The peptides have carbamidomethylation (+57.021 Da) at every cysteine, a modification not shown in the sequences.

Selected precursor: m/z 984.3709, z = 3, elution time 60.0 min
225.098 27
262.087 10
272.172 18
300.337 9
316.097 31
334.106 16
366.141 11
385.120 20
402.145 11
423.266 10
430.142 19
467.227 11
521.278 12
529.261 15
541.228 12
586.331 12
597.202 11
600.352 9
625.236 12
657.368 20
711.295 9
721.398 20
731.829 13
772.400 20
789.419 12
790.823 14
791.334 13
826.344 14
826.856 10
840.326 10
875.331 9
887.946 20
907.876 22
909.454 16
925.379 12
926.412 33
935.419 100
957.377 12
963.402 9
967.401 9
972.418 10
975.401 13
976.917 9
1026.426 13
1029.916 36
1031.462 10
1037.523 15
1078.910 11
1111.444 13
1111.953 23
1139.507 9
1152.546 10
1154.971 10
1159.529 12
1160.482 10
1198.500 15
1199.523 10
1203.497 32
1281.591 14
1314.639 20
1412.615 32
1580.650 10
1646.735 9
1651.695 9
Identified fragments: 423.266 y3 +LER(+6); 586.331 y4 +Y; 657.368 y5 +A; 772.400 y6 +D; 909.454 y7 +H; 1037.523 y8 +Q; 1152.546 y9 +D; 1281.591 y10 +E; 875.331 y14(2+); 1078.910 y17(2+) +DEY; 334.106 b3 +EGM(ox); 1580.650 y13-H3PO4; 790.823 y13-H3PO4(2+); 1651.695 y14-H3PO4; 826.344 y14-H3PO4(2+); 907.876 y15-H3PO4(2+); 972.418 y16-H3PO4(2+); 1029.916 y17-H3PO4(2+); 1111.444 y18-H3PO4(2+); 1154.971 y19-H3PO4(2+); 1203.497 y20-H3PO4(2+); 316.097 b3-H2O; 430.142 b4-H2O; 1111.953 y18-H3PO4(2+) 13C
Ranked matches:
1) EGM(ox)NPSYDEYADS(ph)DEDQHDAYLER(+6) | near certain
Mods: oxidation on M3, phosphorylation on S13 and a heavy SILAC label on R24; Chemical formula: C112[13C]6H166N31O54PS; Theoretical neutral mass: 2950.0856 Da; Error: +1.8 ppm; Matched intensity: 39%; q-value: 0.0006; Measured neutral mass: 2950.091 Da; Residues whose order the peaks leave open: E1-M3, N4-Y7, D8-Y10, A11-D14, L22-R24

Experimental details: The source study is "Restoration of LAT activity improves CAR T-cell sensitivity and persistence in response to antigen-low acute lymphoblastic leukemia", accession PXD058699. Source organism: Homo sapiens. Experimental condition: strain: Jurkat (CD22BBz CAR clone) co-incubated with NALM6; material: cells; time: 15 min co-incubation; extract: phosphopeptides (TiO2 and Fe-NTA enrichment); fraction: high pH fraction 6. The proteins underwent trypsin digestion. MS instrument: Q Exactive HF-X | fragmentation: HCD.